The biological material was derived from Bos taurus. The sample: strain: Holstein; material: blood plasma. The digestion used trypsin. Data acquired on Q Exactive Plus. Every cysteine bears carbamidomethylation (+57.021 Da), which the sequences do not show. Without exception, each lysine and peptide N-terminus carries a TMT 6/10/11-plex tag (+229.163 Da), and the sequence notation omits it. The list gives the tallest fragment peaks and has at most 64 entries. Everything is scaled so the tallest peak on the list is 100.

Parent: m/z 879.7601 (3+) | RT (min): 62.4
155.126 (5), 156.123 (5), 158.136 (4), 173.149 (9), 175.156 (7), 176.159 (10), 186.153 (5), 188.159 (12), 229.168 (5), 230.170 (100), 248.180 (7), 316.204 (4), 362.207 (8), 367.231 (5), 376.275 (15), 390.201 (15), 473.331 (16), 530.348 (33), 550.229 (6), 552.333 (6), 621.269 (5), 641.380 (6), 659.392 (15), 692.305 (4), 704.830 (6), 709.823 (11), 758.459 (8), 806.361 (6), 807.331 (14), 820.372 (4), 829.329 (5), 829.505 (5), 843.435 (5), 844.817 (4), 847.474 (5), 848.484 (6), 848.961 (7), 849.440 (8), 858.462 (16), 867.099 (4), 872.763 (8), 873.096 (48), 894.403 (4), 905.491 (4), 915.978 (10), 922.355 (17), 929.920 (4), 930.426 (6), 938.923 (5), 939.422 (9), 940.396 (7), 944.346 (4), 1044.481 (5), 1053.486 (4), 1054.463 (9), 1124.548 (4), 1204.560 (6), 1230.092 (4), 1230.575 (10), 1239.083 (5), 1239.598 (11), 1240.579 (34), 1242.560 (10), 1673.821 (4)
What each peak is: -
Top candidate: no reliable match